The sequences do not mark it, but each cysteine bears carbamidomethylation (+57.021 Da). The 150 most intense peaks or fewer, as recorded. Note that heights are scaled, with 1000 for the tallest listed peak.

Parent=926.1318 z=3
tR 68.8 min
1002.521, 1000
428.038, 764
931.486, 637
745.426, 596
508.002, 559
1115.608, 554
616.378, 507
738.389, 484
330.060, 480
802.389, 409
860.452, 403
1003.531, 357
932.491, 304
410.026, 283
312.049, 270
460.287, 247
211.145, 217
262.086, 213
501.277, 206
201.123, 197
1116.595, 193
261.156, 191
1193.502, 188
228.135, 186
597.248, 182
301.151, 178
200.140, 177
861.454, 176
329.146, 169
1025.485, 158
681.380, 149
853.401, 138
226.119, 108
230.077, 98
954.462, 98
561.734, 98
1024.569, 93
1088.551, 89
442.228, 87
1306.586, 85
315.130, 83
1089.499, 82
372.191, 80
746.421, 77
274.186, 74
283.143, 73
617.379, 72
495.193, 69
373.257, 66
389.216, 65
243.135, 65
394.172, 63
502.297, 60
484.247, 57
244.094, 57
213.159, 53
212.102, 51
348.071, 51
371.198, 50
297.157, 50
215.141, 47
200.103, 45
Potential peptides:
  GGDVLSNEEGTEFVQVIAADEGVSVVR	90%
Modifications: none
Molecular formula: C118H190N32O45
Error: +6.2 ppm
Matched intensity: 43%
Backbone bonds with an ion: 12 of 26
Protein's organism: Klebsiella pneumoniae
Neutral mass: 2775.374 Da
Order taken from the database: G1-D3, S6-V16, G22-V23, V26-R27
Matched peaks: 230.077 is b3, 274.186 is y2, 301.151 is a4, 329.146 is b4, 373.257 is y3, 442.228 is b5, 460.287 is y4, 616.378 is y6, 617.379 is y6 M+1, 745.426 is y7, 860.452 is y8, 861.454 is y8 M+1, 931.486 is y9, 932.491 is y9 M+1, 1002.521 is y10, 1003.531 is y10 M+1, 1115.608 is y11

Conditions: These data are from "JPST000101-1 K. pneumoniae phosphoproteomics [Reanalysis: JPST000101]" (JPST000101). Material from Klebsiella pneumoniae was analysed. The peptides result from digestion with trypsin. Note that the instrument was TripleTOF 5600.